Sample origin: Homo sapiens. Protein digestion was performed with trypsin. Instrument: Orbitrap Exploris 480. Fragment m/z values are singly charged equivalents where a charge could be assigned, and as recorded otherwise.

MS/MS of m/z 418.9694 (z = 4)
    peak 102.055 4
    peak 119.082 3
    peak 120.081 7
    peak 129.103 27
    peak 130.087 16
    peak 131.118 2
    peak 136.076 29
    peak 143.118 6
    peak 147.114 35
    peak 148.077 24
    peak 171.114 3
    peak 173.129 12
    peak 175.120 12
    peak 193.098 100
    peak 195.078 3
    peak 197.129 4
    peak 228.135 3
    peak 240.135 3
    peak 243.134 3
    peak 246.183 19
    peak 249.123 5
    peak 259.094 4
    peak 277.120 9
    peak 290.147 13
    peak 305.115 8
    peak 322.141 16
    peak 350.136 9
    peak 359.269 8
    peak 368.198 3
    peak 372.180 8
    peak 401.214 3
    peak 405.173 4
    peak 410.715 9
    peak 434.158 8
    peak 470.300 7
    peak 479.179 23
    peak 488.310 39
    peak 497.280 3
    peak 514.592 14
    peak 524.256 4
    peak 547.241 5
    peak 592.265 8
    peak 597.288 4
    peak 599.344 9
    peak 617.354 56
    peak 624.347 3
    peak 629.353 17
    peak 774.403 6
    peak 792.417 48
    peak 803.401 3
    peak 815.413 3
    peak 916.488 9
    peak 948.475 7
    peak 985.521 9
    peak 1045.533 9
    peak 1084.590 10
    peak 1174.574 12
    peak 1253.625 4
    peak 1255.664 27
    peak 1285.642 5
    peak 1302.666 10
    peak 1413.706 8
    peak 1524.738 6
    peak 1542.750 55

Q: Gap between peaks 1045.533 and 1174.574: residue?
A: The match is glutamate (E): gap 129.041, residue mass 129.043.

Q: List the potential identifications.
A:
1. LQEKEELRELN[Deamidated]DR 98%

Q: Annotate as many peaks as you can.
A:
imm. E: 102.055
y1: 175.120
y2: 290.147
y3: 405.173
y6: 803.401
y7: 916.488
y8: 1045.533
y9: 1174.574
y10-NH3: 1285.642
y10: 1302.666
y11-H2O: 1413.706
y12-NH3: 1542.750

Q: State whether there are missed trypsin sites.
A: Missed cleavage count: 2; located after K4 and R8.

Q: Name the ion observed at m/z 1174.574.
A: The signal at m/z 1174.574 corresponds to y9, namely the last 9 residues (EELRELNDR), charge 1+.